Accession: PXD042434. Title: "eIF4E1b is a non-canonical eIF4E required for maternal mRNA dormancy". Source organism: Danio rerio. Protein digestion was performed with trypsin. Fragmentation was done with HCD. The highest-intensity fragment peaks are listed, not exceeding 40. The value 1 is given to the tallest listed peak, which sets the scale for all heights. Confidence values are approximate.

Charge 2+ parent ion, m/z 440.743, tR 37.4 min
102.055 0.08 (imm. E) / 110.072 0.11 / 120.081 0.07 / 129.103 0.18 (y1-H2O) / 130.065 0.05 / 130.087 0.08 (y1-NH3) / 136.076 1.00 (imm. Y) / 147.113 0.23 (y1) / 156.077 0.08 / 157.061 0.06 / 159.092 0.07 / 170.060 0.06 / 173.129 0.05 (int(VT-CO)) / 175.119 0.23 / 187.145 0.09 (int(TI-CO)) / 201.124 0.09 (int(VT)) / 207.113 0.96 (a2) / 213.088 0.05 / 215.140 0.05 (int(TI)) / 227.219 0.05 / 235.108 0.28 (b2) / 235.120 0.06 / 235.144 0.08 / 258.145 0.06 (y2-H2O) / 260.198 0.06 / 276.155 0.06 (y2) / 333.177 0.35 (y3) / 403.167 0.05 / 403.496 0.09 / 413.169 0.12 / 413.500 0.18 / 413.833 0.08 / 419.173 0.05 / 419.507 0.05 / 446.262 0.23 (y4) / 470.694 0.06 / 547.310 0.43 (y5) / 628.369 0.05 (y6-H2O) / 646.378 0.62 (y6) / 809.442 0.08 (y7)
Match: AYVTIGEK (confidence 99%)
Modified residues: none | Chemical formula: C40H65N9O13 | Calculated mass: 879.4702 Da | Backbone bonds with an ion: 7 of 7 | From protein: Dual specificity mitogen-activated protein kinase kinase 6 (map2k6, Q9DGE0) | Location: 64-71 | Taxon: Danio rerio | Observed mass: 879.471 Da